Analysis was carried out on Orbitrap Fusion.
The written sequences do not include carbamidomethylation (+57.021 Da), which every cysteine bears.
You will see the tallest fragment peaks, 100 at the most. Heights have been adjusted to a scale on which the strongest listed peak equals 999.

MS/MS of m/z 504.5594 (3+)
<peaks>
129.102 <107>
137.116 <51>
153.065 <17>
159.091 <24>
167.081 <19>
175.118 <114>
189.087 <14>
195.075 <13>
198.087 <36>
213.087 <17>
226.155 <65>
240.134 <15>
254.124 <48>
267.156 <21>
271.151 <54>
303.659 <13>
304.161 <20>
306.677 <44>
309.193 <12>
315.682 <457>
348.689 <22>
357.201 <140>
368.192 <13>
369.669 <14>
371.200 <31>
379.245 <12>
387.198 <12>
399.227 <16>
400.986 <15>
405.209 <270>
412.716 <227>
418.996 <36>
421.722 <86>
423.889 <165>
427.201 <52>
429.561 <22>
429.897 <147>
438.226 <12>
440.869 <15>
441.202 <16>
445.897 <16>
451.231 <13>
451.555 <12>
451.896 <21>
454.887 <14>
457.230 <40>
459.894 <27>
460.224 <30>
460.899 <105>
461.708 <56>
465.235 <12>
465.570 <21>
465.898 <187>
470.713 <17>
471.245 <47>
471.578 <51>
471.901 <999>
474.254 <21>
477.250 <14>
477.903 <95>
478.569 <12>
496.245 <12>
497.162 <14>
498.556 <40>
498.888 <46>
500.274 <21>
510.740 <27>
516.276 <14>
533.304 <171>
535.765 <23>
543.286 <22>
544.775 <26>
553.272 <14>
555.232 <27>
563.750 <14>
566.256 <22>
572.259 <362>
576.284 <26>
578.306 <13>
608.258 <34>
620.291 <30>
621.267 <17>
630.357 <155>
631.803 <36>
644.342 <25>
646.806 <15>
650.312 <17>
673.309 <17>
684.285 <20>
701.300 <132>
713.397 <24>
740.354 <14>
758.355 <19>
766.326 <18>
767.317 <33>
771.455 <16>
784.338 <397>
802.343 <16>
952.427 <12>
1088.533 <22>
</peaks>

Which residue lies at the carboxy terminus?
Arginine, written R.

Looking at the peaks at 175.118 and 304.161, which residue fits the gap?
They sit 129.043 apart, and that matches glutamate (E) (residue mass 129.043).

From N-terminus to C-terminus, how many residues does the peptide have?
Residue count: 11.

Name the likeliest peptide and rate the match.
NRWDET(+79.97)PKTER 99%

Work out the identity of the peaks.
m/z 159.09: immonium W
m/z 175.12: y1
m/z 226.16: internal PK
m/z 254.12: b2-NH3
m/z 267.16: y4(2+)
m/z 271.15: b2
m/z 304.16: y2
m/z 306.68: y5-H2O(2+)
m/z 315.68: y5(2+)
m/z 357.20: y6-H3PO4(2+)
m/z 387.20: y3-H2O
m/z 405.21: y3
m/z 421.72: y7-H3PO4(2+)
m/z 441.20: b7-H3PO4(2+)
m/z 457.23: b3
m/z 461.71: y7-H2O(2+)
m/z 470.71: y7(2+)
m/z 471.90: precursor-H3PO4(3+)
m/z 498.56: precursor-H2O(3+)
m/z 498.89: precursor-NH3(3+)
m/z 516.28: y4-NH3
m/z 533.30: y4
m/z 555.23: b4-NH3
m/z 572.26: b4
m/z 620.29: b10-H3PO4(2+)
m/z 621.27: y9(2+)
m/z 630.36: y5
m/z 673.31: a5
m/z 701.30: b5
m/z 713.40: y6-H3PO4
m/z 784.34: b6-H3PO4

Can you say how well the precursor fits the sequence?
The deviation from the calculated m/z of 504.5595 is -0.1 ppm.

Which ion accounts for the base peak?
The signal at m/z 471.901 corresponds to precursor-H3PO4(3+), namely the whole peptide after loss of phosphoric acid.